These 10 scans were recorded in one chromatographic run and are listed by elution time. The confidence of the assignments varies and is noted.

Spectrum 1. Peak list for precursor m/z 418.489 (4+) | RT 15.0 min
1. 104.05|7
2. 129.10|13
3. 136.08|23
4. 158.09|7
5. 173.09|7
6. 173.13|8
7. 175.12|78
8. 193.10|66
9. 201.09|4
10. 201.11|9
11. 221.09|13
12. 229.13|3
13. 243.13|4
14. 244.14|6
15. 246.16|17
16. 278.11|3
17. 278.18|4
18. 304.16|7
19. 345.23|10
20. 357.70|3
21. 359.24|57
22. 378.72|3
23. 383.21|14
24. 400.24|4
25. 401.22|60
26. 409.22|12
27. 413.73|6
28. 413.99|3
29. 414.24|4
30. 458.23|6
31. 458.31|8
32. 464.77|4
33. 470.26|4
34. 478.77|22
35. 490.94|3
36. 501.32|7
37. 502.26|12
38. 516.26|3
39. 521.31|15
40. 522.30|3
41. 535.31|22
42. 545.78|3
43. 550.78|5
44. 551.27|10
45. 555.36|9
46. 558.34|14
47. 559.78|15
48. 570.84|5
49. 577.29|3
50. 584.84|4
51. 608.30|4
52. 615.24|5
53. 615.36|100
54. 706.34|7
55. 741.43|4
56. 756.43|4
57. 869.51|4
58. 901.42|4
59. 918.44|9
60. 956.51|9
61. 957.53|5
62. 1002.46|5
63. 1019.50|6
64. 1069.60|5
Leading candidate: AEKTQRLEIVTPER via the M+1 peak [0.99]
Assigned peaks:
ion	m/z
y1	175.12
y3	401.22
b8^2	478.77
b9^2	535.31
y4	502.26
y3^2	201.11
b8	956.51
a2	173.09
y1-17	158.09
y2	304.16
parent-18^4	413.73
b9	1069.60
b7^2	414.24
b8-17^2	470.26
b10^2	584.84
b2	201.09
parent-17^4	413.99
b6^2	357.70

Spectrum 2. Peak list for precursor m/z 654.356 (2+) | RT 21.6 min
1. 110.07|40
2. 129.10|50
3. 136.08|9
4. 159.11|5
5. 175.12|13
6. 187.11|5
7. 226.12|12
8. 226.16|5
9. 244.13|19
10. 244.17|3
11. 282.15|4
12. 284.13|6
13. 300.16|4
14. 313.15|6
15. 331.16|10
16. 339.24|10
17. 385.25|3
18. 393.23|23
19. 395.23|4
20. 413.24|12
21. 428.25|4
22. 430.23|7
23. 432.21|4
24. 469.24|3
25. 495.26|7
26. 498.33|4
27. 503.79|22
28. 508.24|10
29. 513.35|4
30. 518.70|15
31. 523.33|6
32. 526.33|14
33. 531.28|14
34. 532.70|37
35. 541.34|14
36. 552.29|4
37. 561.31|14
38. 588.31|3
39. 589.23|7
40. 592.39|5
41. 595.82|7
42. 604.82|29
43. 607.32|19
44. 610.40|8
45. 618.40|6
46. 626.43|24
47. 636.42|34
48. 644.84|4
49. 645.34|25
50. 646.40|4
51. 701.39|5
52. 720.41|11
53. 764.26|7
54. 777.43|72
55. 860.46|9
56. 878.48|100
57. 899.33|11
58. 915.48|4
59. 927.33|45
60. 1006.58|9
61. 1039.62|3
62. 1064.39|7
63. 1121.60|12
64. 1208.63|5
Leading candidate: VSDKTGLVDFAR [0.99]
Assigned peaks:
ion	m/z
y8	878.48
y7	777.43
y11^2	604.82
parent-18^2	645.34
y3	393.23
y9^2	503.79
y5	607.32
int DK	244.13
y10^2	561.31
b5	531.28
y1	175.12
y10	1121.60
y6	720.41
int SDK	331.16
y9	1006.58
y8-18	860.46
y11-18^2	595.82
b4	430.23
b3-18	284.13
int SDK-18	313.15
b2	187.11
y11	1208.63
a2	159.11
b7	701.39
int SDKT	432.21
b9	915.48
y10-18^2	552.29
b6	588.31

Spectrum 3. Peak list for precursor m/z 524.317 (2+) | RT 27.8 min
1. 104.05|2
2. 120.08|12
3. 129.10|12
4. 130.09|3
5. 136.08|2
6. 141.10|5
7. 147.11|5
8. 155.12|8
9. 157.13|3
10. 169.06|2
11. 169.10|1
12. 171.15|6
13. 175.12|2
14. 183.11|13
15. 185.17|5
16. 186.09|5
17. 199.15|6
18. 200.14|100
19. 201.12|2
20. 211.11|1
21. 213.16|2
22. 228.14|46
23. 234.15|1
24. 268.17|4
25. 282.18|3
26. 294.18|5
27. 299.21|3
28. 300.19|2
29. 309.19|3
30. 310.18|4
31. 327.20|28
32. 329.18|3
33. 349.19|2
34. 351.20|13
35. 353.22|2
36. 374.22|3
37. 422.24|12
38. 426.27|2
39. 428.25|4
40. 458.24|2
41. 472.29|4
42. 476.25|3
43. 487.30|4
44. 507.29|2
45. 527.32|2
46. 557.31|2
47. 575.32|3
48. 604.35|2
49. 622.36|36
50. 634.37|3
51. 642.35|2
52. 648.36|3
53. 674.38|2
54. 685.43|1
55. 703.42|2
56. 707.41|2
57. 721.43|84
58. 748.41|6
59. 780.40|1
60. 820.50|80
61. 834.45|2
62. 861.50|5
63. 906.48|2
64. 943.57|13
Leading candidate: NLVVISAGFK [0.50]; else NLVVVTAGFK [0.40]
Assigned peaks, assuming the first:
ion	m/z
a2	200.14
y7	721.43
y8	820.50
b2	228.14
y6	622.36
b3	327.20
int IS-18	183.11
y3	351.20
imm(F)	120.08
y1-18	129.10
y4	422.24
int VV	199.15
int VV-28	171.15
y1	147.11
int LV-28	185.17
y2	294.18
b3-17	310.18
int VIS-18	282.18
y1-17	130.09
a3	299.21
b3-18	309.19
int ISAG	329.18
int LV	213.16
b4	426.27
y7-18	703.42
int IS	201.12
y6-18	604.35
int VIS	300.19
b2-17	211.11

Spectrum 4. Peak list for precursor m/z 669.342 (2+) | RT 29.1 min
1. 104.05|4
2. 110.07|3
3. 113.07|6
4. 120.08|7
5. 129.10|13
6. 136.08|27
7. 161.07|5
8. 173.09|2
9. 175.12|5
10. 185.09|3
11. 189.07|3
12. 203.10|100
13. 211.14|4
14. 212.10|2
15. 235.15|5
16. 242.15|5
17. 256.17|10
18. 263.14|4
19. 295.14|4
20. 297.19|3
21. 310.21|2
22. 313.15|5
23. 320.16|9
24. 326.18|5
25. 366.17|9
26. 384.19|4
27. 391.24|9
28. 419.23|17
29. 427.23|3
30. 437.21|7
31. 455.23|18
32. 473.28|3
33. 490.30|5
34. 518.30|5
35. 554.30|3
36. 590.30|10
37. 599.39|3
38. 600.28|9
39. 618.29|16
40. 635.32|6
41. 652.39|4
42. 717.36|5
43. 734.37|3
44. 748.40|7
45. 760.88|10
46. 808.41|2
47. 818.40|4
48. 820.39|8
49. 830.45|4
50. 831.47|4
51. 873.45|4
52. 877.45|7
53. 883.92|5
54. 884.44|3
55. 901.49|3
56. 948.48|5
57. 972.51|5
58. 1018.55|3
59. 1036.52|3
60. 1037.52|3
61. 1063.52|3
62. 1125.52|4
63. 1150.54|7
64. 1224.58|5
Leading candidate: VGVYVPGGTAAYPS [0.99]
Assigned peaks:
ion	m/z
y2	203.10
imm(Y)	136.08
int PGGTAA	455.23
b4	419.23
a2	129.10
b3	256.17
int GVY	320.16
a4	391.24
y3	366.17
y9	820.39
b11	972.51
a5	490.30
int PGGT	313.15
int VY-28	235.15
b5	518.30
int PGGTA	384.19
int VY	263.14
b9	830.45
y2-18	185.09
b10	901.49
int TA	173.09
int PGG	212.10

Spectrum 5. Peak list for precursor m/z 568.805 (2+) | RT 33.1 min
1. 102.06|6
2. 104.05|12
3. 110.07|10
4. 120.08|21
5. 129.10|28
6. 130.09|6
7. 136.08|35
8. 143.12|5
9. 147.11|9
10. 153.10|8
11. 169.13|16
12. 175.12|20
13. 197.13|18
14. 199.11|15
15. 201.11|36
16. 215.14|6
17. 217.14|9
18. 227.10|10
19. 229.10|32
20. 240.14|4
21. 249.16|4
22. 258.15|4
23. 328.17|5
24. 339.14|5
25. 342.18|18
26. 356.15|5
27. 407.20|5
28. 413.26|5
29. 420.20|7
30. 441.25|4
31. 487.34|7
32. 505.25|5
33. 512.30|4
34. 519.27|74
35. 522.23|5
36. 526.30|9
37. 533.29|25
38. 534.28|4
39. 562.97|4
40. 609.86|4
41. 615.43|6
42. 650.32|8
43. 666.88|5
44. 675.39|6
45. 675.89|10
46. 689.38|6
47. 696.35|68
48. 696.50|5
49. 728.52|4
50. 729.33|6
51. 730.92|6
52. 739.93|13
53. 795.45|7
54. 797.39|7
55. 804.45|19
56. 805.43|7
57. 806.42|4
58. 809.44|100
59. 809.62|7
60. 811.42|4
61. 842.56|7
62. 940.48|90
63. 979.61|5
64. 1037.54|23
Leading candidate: VPMLYLNMR [0.99]
Assigned peaks:
ion	m/z
y6	809.44
y7	940.48
y8^2	519.27
y5	696.35
int PM-28	201.11
imm(Y)	136.08
int PM	229.10
y4	533.29
y8	1037.54
y1	175.12
int PML	342.18
b2	197.13
a2	169.13
imm(M)	104.05
y3	420.20
int PMLY	505.25
b3	328.17

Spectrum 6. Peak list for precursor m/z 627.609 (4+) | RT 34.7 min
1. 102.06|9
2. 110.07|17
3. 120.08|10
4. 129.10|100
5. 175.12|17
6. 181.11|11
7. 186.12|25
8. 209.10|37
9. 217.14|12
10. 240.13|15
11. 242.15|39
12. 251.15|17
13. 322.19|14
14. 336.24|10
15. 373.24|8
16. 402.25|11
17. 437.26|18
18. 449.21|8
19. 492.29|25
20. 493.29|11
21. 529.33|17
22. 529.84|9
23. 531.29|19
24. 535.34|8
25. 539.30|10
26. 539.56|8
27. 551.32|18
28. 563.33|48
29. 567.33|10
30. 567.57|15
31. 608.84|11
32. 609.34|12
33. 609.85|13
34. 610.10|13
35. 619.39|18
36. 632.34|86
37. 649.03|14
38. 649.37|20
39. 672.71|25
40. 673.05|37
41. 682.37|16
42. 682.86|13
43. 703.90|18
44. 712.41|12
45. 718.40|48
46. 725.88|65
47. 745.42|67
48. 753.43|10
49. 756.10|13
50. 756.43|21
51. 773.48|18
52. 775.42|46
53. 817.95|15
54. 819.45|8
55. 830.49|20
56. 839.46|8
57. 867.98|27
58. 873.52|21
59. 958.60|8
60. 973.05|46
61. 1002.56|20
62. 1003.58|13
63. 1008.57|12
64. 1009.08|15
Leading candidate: AGIIHAPIGKVSFDT(+27.99)TKLVENLR [0.45]; else AGIIHAPIGKVSFDTT(+27.99)KLVENLR [0.45]
Assigned peaks, assuming the first:
ion	m/z
y12^2	725.88
b6	563.33
y19^3	718.40
y17^2	973.05
y13^2	775.42
b3	242.15
int HA	209.10
y18^3 iso1	673.05
y15^2	867.98
b5	492.29
y18^3	672.71
int GK	186.12
y20^3 iso1	756.43
y17^3 iso1	649.37
b9	830.49
y4	531.29
b8	773.48
y9^2	551.32
b14^2	703.90
imm(H)	110.07
int IH	251.15
y1	175.12
b11^2	529.33
y11^2	682.37
int IHA	322.19
y17^3	649.03
y22^4	609.85
y20^3	756.10
y22^4 iso1	610.10
y10^2 iso1	609.34
y18^2	1008.57
int HA-28	181.11
y10^2	608.84
y3	402.25
imm(F)	120.08
imm(E)	102.06
b10	958.60
a6	535.34
y14^2	839.46
int VSFD	449.21

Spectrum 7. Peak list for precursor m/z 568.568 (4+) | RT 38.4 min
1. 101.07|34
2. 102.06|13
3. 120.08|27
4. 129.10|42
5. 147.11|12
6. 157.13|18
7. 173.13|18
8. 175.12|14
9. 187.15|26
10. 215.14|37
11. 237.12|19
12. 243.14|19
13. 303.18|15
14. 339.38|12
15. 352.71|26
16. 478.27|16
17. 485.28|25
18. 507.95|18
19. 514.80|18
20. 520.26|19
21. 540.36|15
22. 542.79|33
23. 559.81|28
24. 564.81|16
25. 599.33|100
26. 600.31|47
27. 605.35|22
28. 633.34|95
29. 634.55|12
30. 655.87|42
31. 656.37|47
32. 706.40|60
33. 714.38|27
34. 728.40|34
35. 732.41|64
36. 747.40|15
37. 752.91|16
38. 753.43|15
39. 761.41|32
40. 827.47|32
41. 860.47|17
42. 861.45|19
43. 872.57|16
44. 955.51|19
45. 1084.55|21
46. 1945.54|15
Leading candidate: LARYEVQTLLEQVKDLD(-18.01)GAK [0.75]; else LARYEVQTLLEQVKD(-18.01)LDGAK [0.10]
Assigned peaks, assuming the first:
ion	m/z
y11^2	599.33
b5	633.34
b6	732.41
y13^2	706.40
y12^2 iso1	656.37
y12^2	655.87
y1-18	129.10
int TL	215.14
imm(Q)	101.07
y7	728.40
y10^2	542.79
y8	827.47
y14-18^2	761.41
b6-18	714.38
int TL-28	187.15
y5	485.28
a5	605.35
y10	1084.55
y9	955.51
int ARYE	520.26
y5^2	243.14
a2	157.13
b7	860.47
y9^2	478.27
imm(E)	102.06
y1	147.11

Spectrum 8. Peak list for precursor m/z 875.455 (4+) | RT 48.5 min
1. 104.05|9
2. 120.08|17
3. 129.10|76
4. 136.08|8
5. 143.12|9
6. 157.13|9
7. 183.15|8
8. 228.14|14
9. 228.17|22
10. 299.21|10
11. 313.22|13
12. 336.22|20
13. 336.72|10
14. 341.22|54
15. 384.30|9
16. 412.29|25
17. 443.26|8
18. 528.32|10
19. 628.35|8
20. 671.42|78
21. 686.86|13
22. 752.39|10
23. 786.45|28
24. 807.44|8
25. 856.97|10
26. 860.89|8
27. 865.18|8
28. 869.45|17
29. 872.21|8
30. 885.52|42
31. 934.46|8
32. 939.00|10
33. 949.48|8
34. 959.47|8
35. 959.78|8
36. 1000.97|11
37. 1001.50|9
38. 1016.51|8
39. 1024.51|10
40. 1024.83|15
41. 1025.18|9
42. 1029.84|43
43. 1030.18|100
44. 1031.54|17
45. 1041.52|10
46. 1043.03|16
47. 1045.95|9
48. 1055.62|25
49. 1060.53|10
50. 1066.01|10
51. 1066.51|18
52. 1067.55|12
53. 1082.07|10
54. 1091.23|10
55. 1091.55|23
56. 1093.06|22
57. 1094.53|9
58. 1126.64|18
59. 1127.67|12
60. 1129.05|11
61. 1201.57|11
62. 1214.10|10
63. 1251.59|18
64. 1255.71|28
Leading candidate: VKALPDGMGFNALTGEYVNMIEAGIVDPAKVTR with a sodium ion in place of a proton (+21.982 Da) (unlocalised) [0.40]
Assigned peaks:
ion	m/z
y29^3 iso1	1030.18
y6	671.42
int AGIV	341.22
y29^3	1029.84
y8	885.52
y12	1255.71
y7	786.45
y10	1055.62
b4	412.29
y31^3 iso1	1091.55
b2	228.17
y20^2	1093.06
y6^2	336.22
y11	1126.64
b20^2 iso1	1066.51
imm(F)	120.08
b9	869.45
int KAL	313.22
y30^3	1067.55
y31^3	1091.23
y10^2	528.32
b20^2	1066.01
b3	299.21
y16^2	856.97
a4	384.30
imm(M)	104.05
imm(Y)	136.08
y12^2	628.35
b10	1016.51
y15^2	807.44
y8^2	443.26
b18-18^2	934.46

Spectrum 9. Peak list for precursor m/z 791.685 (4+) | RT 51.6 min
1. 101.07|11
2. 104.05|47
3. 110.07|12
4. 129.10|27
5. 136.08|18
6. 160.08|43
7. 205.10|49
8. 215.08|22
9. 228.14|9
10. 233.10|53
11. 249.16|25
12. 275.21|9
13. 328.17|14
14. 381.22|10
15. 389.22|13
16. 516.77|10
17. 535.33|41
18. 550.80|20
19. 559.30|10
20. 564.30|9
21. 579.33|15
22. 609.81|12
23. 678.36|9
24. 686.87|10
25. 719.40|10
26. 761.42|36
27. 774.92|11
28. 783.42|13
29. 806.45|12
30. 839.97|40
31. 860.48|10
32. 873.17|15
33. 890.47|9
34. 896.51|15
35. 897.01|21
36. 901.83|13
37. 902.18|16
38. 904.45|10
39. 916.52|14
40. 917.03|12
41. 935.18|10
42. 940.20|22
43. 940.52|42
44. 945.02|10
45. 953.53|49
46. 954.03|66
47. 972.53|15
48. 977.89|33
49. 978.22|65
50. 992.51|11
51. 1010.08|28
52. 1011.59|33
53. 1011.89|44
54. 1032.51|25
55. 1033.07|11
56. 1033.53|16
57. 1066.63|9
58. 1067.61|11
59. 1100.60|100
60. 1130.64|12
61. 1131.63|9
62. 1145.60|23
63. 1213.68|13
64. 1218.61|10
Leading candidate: not identified

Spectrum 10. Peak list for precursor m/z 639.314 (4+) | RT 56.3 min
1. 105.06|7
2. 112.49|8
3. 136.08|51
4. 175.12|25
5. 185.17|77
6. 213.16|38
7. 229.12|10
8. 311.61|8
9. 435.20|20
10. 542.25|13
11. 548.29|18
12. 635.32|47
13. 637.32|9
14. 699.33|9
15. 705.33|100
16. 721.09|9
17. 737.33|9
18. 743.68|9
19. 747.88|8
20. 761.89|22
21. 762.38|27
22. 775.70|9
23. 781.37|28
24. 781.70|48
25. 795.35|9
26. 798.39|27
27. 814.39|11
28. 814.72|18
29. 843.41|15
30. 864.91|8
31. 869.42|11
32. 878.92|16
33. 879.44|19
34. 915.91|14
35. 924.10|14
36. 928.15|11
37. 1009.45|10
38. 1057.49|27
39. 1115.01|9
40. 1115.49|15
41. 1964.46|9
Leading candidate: IVIDPSVGALGYGIEYAYSIMER with a calcium ion in place of two protons (+37.947 Da) (unlocalised) [0.90]
Assigned peaks:
ion	m/z
a2	185.17
imm(Y)	136.08
y5	635.32
b2	213.16
y6-17	781.37
y19^2	1057.49
y6	798.39
y1	175.12
y3	435.20
y4	548.29
y16^2	915.91
y7	869.42
int ID	229.12
y20^2	1115.01
y13^2	795.35

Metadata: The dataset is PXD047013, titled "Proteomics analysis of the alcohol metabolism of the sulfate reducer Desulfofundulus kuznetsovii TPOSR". The sample under study is from Desulfofundulus sp. TPOSR. Sample details: strain: TPOSR (DSM 110707); genome: GCF_011393055.1; material: cells; treatment: lactate (20 mM) as electron donor; time: mid-exponential phase. The proteins underwent trypsin digestion. Which instrument and fragmentation? Orbitrap Exploris 480 and HCD.